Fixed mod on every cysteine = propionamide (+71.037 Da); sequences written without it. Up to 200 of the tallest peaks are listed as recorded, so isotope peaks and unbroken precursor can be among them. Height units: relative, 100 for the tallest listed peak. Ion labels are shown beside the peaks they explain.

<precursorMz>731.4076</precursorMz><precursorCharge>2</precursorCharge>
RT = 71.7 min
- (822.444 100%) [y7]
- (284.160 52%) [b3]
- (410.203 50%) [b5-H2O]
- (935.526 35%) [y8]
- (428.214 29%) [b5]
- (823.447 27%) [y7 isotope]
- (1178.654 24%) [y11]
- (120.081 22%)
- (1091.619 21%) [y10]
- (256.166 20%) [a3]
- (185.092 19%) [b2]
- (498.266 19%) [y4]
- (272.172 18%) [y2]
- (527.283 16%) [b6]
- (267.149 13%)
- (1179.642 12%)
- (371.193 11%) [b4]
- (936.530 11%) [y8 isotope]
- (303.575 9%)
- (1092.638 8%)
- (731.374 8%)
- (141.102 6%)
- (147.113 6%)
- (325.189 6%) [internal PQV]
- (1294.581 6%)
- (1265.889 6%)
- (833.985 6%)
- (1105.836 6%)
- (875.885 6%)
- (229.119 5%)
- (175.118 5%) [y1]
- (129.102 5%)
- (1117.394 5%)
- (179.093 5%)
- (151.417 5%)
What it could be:
  (+42.01)-AAVSGVLPQVPEPR, 99%
Mods: acetylation on the N-terminus | Elemental formula: C65H108N18O20 | Calculated mass: 1460.7987 Da | Precursor error: +1.3 ppm | Share of listed intensity explained: 77% | Bonds covered: 9 of 13 | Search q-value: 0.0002 | Species: Bos taurus | Measured neutral mass: 1460.801 Da

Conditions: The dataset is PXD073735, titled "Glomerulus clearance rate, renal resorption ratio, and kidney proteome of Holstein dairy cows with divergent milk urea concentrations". Sample species: Bos taurus. The study asks why Holstein dairy cows with high milk urea concentrations have lower renal clearance of urea, uric acid and creatinine. It compares renal clearance and the kidney cortex and medulla proteome of 9 high-milk-urea cows with 9 low-milk-urea cows kept on the same diet. Experimental condition: strain: German Holstein; material: kidney cortex and medulla; medium: total mixed ration, 15% crude protein. Proteins were cut into peptides with trypsin. Note that the instrument was Q Exactive HF.